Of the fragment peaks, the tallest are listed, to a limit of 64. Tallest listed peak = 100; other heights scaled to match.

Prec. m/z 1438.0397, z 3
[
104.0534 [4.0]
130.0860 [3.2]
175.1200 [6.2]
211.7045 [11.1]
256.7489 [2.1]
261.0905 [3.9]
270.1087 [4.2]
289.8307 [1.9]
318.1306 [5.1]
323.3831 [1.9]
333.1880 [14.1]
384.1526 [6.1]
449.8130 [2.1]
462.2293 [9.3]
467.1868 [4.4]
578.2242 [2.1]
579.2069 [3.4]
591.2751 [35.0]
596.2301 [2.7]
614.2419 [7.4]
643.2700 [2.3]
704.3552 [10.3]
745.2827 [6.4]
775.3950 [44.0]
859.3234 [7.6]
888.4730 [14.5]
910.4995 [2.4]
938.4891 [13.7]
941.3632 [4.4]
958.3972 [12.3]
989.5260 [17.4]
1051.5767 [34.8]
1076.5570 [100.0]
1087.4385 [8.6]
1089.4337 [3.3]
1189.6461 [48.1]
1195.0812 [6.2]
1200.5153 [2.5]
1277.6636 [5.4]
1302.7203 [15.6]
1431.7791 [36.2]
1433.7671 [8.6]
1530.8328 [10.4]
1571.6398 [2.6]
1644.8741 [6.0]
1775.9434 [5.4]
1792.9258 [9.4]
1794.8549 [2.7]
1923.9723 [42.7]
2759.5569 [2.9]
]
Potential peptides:
1. TTDVTGIIHLPEGVEMVMPGDNTEMNVELISTIAIEEGTR	0.99
Modified residues: none; Chemical formula: C183H303N47O66S3; Monoisotopic mass: 4311.0960 Da; Error: +0.3 ppm; Explained intensity: 86%; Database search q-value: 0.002; Observed mass: 4311.097 Da
Peak labels: 1076.5570 (y10) | 1189.6461 (y11) | 775.3950 (y7) | 1923.9723 (b18) | 1431.7791 (y13) | 591.2751 (y5) | 1051.5767 (b10) | 989.5260 (y9) | 1302.7203 (y12) | 888.4730 (y8) | 333.1880 (y3) | 938.4891 (b9) | 1530.8328 (y14) | 704.3552 (y6) | 1792.9258 (b17) | 462.2293 (y4) | 1433.7671 (b14) | 614.2419 (internal PGDNTE) | 1195.0812 (y22++) | 175.1200 (y1) | 384.1526 (internal PGDN) | 1644.8741 (y15) | 1277.6636 (b12) | 1775.9434 (y16) | 318.1306 (b3) | 270.1087 (internal PGD) | 104.0534 (immonium M) | 261.0905 (internal EM) | 910.4995 (a9) | 643.2700 (internal PEGVEM)

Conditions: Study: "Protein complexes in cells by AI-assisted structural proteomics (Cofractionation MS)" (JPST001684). Sample organism: Bacillus subtilis subsp. subtilis str. 168. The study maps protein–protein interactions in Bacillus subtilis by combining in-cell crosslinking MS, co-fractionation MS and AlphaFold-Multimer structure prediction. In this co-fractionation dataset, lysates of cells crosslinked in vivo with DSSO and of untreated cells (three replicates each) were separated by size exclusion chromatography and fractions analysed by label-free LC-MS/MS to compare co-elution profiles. Proteins were subjected to digestion with trypsin. Spectra were acquired on Q Exactive.